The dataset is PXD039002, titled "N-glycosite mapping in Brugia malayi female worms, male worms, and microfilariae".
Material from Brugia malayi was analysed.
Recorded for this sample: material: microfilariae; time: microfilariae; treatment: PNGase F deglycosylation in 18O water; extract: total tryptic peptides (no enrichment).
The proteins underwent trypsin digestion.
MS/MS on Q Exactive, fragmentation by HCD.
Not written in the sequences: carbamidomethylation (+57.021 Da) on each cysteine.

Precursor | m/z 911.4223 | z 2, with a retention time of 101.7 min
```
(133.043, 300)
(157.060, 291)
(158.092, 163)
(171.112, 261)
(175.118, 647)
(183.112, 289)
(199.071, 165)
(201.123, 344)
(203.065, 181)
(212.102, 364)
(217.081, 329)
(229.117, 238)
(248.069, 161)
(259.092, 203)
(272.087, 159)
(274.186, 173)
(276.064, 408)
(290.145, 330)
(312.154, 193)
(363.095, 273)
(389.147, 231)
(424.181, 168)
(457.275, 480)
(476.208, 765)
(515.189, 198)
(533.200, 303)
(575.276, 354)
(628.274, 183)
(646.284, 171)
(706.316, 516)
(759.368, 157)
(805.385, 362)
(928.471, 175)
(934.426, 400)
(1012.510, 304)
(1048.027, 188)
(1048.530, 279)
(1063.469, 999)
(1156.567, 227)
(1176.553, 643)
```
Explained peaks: {"y1+ +R": 175.118, "y2+ +D": 290.145, "y4+ +GE": 476.208, "y5+ +V": 575.276, "y6+ +M": 706.316, "y7+ +V": 805.385, "y8+ +E": 934.426, "y9+ +E": 1063.469, "y10+ +I": 1176.553, "b2+ +LG": 171.112, "b5+ +SCD": 533.200, "b6+ +L": 646.284, "b7+ +I": 759.368, "y1-NH3+": 158.092, "b5-H2O+": 515.189, "b6-H2O+": 628.274, "int. DL-CO": 201.123, "int. DL": 229.117, "int. SC": 248.069, "int. EE": 259.092, "int. CD": 276.064, "int. SCD": 363.095, "int. CDL": 389.147, "Imm-C(cam)": 133.043}
Possible sequences:
  LGSCDLIEEVMVGEDR: very strong, 99%
Mass error: +0.9 ppm
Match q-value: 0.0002
From protein: T-complex protein 1 subunit beta (bma-cct-2, A0A0K0IYP3)
Protein's organism: Brugia malayi
Observed mass: 1820.830 Da